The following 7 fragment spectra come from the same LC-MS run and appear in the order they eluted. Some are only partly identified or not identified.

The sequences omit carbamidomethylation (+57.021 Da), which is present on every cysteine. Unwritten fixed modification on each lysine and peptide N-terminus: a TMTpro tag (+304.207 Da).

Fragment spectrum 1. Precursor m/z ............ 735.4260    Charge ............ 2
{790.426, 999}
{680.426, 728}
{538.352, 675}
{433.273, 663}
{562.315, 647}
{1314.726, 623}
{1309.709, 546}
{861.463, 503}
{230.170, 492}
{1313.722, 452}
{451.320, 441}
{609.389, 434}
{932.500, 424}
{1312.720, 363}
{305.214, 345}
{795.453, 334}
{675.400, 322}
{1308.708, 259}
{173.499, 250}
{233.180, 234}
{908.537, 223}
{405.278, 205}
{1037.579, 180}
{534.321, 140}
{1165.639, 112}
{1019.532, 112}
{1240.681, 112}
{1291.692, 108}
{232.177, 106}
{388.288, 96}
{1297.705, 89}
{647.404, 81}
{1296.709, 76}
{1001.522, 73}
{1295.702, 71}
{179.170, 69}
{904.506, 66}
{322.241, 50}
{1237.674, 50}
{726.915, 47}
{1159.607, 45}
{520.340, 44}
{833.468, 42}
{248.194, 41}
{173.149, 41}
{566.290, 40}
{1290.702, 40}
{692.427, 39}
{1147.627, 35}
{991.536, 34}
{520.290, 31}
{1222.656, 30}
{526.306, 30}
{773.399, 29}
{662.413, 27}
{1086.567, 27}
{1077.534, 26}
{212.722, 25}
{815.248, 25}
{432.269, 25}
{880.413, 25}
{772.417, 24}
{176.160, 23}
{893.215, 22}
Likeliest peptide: QEVEAASK [60%] or QVEEAASK [15%]
These differ by one swap of neighbours.
Annotated peaks (best match):
305.214  whole tag
405.278  a1
433.273  b1
451.320  y1
520.340  y2-H2O
534.321  a2
538.352  y2
562.315  b2
609.389  y3
662.413  y4-H2O
680.426  y4
726.915  parent-NH3 2+
772.417  b4-H2O
773.399  b4-NH3
790.426  b4
833.468  a5
861.463  b5
904.506  a6
908.537  y6
932.500  b6
991.536  a7
1001.522  b7-H2O
1019.532  b7
1037.579  y7

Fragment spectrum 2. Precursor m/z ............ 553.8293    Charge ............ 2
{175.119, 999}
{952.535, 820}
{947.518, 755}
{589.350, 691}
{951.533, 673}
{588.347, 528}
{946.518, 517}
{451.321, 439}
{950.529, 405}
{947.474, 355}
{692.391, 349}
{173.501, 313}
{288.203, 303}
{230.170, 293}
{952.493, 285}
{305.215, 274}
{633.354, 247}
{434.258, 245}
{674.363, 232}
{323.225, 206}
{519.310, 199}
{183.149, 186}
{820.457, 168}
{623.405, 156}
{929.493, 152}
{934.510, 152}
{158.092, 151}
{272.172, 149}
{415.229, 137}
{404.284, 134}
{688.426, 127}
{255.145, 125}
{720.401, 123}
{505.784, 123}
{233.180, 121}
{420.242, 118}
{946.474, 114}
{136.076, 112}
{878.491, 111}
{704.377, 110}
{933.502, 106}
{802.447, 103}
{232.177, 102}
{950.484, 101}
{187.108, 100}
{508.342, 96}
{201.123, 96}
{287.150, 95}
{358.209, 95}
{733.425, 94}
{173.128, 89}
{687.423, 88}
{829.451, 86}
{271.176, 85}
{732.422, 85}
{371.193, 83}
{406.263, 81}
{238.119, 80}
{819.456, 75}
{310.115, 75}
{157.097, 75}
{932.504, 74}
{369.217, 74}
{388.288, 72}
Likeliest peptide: VDNVSIR [90%]
Precursor mass error: +2.2 ppm
Annotated peaks:
158.092  y1-NH3
175.119  y1
271.176  y2-NH3
288.203  y2
305.215  whole tag
358.209  y3-NH3
404.284  b1
519.310  b2
588.347  y5
633.354  b3
732.422  b4
819.456  b5

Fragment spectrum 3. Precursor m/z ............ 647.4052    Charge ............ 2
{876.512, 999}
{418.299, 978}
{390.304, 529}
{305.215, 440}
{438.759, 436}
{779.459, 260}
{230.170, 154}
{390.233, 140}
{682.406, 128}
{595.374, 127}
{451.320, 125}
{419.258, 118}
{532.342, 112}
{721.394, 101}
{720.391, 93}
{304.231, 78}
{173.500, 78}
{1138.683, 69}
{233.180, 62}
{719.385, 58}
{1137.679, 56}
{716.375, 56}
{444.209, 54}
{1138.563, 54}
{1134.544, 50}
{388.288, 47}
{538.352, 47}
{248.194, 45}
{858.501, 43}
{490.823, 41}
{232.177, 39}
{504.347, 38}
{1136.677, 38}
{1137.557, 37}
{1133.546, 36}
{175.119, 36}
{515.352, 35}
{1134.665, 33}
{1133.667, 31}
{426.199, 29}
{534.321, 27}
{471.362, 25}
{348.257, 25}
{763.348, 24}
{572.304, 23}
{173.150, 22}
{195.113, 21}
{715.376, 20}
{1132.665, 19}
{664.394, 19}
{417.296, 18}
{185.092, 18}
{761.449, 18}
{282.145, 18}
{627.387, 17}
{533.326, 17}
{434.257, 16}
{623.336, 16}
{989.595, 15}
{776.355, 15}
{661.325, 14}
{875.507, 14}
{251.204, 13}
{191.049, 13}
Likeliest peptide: LPPSGSK [90%]
Precursor mass error: +0.7 ppm
Annotated peaks:
185.092  internal PS
195.113  internal PP
282.145  internal PPS
305.215  whole tag
390.233  y5 2+
390.304  a1
418.299  b1
426.199  internal PPSGS
438.759  y6 2+
451.320  y1
515.352  b2
538.352  y2
595.374  y3
664.394  y4-H2O
682.406  y4
761.449  y5-H2O
779.459  y5
858.501  y6-H2O
876.512  y6

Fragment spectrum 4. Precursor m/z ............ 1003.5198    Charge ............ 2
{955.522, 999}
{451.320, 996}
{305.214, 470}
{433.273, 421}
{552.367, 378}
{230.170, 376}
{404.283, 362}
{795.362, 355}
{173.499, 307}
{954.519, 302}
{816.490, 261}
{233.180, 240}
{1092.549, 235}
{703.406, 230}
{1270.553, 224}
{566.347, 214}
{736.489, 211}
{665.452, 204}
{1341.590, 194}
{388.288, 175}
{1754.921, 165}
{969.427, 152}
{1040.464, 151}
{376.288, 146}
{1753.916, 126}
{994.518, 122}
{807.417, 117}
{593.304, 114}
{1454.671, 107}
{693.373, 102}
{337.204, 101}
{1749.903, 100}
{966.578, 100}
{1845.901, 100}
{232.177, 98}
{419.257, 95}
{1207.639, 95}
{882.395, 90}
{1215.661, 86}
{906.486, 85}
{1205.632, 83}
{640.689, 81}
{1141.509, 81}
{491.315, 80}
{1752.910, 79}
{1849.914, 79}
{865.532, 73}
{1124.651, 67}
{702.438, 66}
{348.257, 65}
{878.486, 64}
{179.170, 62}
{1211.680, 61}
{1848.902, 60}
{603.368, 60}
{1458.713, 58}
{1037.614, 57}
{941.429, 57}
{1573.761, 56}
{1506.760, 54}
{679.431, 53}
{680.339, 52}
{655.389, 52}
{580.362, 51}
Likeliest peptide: QCSDSSATEALTK [99%]
Precursor mass error: -1.6 ppm
Annotated peaks:
305.214  whole tag
433.273  b1
451.320  y1
552.367  y2
593.304  b2
665.452  y3
680.339  b3
736.489  y4
795.362  b4
865.532  y5
882.395  b5
941.429  a6
966.578  y6
969.427  b6
994.518  parent-H2O 2+
1037.614  y7
1040.464  b7
1124.651  y8
1141.509  b8
1211.680  y9
1270.553  b9
1341.590  b10
1454.671  b11
1573.761  y12

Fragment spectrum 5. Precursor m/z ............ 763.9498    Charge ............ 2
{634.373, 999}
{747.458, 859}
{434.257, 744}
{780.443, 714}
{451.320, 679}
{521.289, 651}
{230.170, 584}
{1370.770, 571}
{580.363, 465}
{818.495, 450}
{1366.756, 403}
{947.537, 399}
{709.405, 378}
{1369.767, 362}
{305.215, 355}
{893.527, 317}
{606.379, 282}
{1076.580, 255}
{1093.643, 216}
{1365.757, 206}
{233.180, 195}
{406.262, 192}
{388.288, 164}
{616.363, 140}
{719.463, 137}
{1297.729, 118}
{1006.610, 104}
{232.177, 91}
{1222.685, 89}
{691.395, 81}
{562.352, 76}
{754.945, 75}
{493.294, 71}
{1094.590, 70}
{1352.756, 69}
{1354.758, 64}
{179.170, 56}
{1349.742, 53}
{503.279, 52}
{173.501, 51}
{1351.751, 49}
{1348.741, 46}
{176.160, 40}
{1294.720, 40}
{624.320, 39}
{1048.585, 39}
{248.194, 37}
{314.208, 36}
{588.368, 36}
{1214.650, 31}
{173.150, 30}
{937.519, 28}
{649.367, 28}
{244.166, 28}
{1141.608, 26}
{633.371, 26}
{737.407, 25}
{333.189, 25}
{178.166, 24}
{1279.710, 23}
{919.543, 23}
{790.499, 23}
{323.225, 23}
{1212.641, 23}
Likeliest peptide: ESLIAEEK [99%]
Precursor mass error: +0.1 ppm
Annotated peaks:
305.215  whole tag
314.208  internal SLI
406.262  a1
434.257  b1
451.320  y1
493.294  a2
503.279  b2-H2O
521.289  b2
562.352  y2-H2O
580.363  y2
606.379  a3
616.363  b3-H2O
634.373  b3
691.395  y3-H2O
709.405  y3
719.463  a4
747.458  b4
754.945  parent-H2O 2+
780.443  y4
790.499  a5
818.495  b5
893.527  y5
919.543  a6
947.537  b6
1006.610  y6
1048.585  a7
1076.580  b7
1093.643  y7

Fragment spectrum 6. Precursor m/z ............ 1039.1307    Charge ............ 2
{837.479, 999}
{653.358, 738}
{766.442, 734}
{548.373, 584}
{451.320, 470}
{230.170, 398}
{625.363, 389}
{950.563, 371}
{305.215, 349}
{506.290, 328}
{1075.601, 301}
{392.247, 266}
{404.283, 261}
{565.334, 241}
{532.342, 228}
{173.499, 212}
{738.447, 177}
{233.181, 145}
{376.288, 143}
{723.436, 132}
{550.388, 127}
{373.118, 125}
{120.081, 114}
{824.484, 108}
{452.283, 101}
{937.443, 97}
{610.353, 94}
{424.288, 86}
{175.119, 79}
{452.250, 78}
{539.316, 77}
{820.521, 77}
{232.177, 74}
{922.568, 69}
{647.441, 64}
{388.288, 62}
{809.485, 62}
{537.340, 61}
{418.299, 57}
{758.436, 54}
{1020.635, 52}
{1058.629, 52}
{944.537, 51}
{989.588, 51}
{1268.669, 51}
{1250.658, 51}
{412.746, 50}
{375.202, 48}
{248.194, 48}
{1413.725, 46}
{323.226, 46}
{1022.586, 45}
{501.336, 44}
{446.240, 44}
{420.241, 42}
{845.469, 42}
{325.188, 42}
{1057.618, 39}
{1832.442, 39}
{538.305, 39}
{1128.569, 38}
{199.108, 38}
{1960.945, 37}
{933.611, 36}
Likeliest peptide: VQPESVISLNGVVK [98%]
Precursor mass error: +1.4 ppm
Annotated peaks:
305.215  whole tag
376.288  a1
404.283  b1
451.320  y1
532.342  b2
550.388  y2
758.436  b4
820.521  y5
845.469  b5
933.611  y6
944.537  b6
1020.635  y7
1057.618  b7
1058.629  b7 isotope

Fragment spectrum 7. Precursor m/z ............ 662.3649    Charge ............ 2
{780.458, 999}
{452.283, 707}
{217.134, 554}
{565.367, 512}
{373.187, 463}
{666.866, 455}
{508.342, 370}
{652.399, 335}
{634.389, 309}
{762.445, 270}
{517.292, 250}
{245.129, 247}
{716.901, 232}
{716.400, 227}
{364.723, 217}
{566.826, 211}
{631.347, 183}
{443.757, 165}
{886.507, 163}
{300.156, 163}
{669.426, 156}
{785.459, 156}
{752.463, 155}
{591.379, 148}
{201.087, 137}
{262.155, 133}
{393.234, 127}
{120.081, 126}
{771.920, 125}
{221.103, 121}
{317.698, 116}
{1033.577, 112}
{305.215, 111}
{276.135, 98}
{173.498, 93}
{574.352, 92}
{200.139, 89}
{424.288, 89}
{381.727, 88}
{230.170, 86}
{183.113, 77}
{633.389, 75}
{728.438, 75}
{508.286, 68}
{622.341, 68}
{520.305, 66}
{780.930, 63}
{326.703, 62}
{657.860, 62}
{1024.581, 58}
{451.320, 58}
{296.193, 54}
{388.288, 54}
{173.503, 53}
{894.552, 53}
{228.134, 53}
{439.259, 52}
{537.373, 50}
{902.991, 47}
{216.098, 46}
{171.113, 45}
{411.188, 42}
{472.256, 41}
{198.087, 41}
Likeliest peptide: M[Oxidation]SGYGGK [80%]
Annotated peaks:
364.723  y4 2+
393.234  y5 2+
565.367  y3
728.438  y4
785.459  y5

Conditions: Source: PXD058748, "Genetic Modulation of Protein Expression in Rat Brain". Species sampled: Rattus norvegicus. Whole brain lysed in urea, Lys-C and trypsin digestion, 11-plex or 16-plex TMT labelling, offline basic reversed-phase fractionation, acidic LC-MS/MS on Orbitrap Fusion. The sample: material: whole brain. Enzyme: trypsin. Instrument: Orbitrap Fusion, HCD.